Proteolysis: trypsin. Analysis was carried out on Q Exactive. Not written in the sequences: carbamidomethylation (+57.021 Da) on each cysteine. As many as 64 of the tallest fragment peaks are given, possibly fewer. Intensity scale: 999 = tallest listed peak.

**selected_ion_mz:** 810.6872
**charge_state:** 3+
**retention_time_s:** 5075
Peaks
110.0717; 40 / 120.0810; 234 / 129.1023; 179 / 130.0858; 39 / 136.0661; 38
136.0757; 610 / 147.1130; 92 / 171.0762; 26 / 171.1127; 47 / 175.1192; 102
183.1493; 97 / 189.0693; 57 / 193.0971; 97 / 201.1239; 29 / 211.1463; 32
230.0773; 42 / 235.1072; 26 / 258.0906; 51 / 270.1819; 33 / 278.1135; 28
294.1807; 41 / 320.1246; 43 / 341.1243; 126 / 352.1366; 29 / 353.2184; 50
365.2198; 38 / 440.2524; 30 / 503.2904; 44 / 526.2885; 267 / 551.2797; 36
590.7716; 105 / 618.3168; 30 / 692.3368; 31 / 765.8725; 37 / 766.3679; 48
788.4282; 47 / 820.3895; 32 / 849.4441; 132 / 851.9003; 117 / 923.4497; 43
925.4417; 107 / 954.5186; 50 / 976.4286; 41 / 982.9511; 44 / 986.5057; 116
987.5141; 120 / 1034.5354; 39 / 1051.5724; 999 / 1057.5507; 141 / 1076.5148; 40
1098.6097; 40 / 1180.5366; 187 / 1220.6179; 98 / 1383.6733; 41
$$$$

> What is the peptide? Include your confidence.
MGYNDFGDFYYAHGQLGEAFK (very strong)

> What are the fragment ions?
- 110.07: imm. H
- 120.08: imm. F
- 129.10: y1-18
- 130.09: y1-17
- 136.08: imm. Y
- 147.11: y1
- 189.07: b2
- 294.18: y2
- 320.12: int DFG
- 352.14: b3
- 365.22: y3
- 551.28: y5
- 692.34: y12^2+
- 765.87: y13^2+
- 766.37: y13^2+ 13C
- 849.44: y8
- 851.90: y15^2+
- 925.44: y16^2+
- 982.95: y17^2+
- 986.51: y9
- 987.51: y9 13C
- 1057.55: y10
- 1220.62: y11
- 1383.67: y12

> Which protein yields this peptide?
PCI domain-containing protein (LOC101259078, A0A3Q7F4Q2), residues 139 to 159.

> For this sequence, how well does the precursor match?
From the calculated m/z, 810.6880, an error of -1.0 ppm follows.